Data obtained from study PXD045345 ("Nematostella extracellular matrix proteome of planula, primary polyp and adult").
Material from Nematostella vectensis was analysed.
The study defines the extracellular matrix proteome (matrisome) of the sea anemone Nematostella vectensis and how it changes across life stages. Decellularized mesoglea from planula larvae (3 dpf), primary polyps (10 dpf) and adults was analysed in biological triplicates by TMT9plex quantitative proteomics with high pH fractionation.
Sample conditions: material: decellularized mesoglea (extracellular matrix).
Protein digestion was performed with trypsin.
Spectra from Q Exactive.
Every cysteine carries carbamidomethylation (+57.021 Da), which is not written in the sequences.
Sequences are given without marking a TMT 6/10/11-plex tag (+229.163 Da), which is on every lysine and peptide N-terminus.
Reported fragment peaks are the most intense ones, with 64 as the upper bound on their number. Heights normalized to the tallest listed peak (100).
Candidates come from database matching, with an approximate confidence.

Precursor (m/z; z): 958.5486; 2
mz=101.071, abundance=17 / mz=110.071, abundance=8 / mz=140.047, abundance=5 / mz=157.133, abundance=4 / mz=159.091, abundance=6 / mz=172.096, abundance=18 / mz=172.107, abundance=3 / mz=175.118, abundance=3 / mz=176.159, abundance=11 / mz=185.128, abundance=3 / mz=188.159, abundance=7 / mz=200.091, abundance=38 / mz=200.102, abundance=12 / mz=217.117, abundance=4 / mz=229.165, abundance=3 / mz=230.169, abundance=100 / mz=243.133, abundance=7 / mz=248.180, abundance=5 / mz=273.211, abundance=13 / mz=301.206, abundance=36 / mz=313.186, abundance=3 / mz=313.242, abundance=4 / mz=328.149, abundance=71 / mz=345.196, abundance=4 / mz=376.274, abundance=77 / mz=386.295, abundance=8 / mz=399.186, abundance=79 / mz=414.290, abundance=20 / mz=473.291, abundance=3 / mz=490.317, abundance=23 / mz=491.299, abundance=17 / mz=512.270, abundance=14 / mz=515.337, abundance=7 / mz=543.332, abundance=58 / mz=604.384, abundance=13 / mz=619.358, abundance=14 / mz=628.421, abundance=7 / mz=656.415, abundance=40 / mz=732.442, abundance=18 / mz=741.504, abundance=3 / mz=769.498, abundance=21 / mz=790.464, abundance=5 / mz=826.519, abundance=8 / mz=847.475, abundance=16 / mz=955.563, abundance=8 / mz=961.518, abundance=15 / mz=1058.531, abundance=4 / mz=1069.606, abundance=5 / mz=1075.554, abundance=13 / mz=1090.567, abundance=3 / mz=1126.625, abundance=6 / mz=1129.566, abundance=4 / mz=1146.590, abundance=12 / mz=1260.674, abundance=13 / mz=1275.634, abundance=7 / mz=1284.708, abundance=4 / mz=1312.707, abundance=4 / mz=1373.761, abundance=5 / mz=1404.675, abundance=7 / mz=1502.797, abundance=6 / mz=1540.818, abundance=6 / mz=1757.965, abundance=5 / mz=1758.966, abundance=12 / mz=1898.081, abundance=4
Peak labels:
376.274	y1
491.299	y2
604.384	y3
790.464	y4
961.518	y6
1090.567	y7
1260.674	y9
1373.761	y10
1502.797	y11
301.206	b1
414.290	b2
543.332	b3
656.415	b4
769.498	b5
826.519	b6
955.563	b7
1069.606	b8
1126.625	b9
1312.707	b10
1540.818	b12
473.291	y2-H2O
273.211	a1
386.295	a2
515.337	a3
628.421	a4
741.504	a5
1284.708	a10
243.133	int. IE
159.091	imm W
230.169	intact tag
Hits:
- AIEIIGENGWIDK: 0.99
Modifications: only the fixed ones; Elemental formula: C82[13C]8H144N18[15N]2O25; Monoisotopic mass: 1915.0821 Da; Precursor mass error: +0.3 ppm; Share of listed intensity explained: 53%; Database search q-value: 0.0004; Species: Nematostella vectensis; Residues the ladder does not order: none